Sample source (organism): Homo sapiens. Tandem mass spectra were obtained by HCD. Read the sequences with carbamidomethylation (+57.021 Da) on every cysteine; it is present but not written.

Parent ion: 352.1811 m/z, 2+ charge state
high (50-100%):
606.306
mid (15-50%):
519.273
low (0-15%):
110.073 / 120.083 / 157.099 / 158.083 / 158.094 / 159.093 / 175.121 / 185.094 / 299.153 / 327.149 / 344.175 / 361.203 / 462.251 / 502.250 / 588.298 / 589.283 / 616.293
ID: PSGTWR 0.99
Chemical formula: C31H46N10O9; Monoisotopic mass: 702.3449 Da; Intensity explained: 94%; Protein match: Autoimmune regulator (AIRE, O43918); Observed mass: 702.348 Da
Assigned peaks: 157.099 = a2, 158.094 = y1-NH3, 159.093 = imm. W, 175.121 = y1, 185.094 = b2, 344.175 = y2-NH3, 361.203 = y2, 462.251 = y3, 502.250 = y4-NH3, 519.273 = y4, 588.298 = y5-H2O, 589.283 = y5-NH3, 606.306 = y5